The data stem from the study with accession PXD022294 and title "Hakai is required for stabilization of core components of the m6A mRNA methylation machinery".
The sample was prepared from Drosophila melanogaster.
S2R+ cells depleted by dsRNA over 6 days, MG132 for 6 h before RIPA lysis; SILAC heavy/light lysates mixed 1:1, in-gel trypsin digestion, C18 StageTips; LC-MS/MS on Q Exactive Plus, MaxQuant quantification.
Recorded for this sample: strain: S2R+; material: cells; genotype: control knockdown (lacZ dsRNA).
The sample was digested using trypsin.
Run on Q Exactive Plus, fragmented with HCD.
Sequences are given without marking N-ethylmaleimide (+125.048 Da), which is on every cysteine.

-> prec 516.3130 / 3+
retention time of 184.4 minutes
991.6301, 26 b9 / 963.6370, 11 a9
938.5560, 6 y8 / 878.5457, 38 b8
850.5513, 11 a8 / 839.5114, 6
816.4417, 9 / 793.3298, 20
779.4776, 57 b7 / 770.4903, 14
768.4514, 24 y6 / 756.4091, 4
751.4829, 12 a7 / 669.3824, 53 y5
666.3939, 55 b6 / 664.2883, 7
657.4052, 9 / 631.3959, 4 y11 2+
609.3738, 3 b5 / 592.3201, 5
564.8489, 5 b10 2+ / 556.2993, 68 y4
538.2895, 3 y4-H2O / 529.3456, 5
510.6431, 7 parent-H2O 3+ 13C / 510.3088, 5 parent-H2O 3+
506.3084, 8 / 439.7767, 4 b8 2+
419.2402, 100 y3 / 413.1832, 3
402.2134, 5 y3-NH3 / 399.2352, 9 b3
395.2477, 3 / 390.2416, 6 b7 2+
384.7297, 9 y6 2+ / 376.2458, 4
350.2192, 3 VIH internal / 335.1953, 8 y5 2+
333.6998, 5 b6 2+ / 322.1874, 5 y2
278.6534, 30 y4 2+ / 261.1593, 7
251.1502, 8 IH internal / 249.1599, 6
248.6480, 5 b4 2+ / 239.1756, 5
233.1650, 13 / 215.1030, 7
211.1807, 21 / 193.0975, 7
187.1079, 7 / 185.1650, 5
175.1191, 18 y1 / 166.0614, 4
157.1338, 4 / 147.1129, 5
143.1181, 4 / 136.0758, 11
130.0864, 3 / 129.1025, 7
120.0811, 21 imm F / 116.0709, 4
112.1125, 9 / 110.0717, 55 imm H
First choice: [Acetyl]-SRLPLGIVIHPFR
Estimated confidence: 50%
Next best: other [50%]